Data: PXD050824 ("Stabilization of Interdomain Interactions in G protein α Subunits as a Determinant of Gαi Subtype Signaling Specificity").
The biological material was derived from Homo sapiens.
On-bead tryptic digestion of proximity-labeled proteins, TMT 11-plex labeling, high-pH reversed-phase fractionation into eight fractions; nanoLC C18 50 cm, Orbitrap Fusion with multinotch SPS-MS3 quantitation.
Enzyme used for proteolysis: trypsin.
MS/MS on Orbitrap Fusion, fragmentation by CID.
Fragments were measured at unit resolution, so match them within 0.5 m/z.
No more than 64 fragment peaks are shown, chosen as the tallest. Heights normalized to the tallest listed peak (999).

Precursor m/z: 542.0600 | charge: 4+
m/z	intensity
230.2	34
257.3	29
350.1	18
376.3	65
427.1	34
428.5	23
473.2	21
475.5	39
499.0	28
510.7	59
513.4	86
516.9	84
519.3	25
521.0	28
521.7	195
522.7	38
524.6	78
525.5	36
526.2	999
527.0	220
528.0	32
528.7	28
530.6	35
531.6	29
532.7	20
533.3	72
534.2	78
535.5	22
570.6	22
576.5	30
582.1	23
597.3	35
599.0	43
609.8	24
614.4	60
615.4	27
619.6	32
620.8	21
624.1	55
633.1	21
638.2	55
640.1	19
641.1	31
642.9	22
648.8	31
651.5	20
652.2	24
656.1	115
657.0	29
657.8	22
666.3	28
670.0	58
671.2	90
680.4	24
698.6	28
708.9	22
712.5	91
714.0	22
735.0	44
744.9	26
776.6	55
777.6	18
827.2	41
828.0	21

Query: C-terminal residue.
K, that is, lysine.

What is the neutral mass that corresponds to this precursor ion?
Take the m/z, subtract 1.00728, multiply what remains by 4, and you get 2164.211 Da.

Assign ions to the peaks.
376.3: y1 +K[TMT6plex]; 513.4: y2 +H; 614.4: y3 +T; 656.1: b7^2; 712.5: b8^2 +I; 615.4: y3 M+1

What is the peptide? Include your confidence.
- [TMT6plex]-FK[TMT6plex]M[Oxidation]PSMNIQTHK[TMT6plex] (confidence 0.90)
- [TMT6plex]-FK[TMT6plex]MPSM[Oxidation]NIQTHK[TMT6plex] (confidence 0.10)

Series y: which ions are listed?
y1, y2 and y3.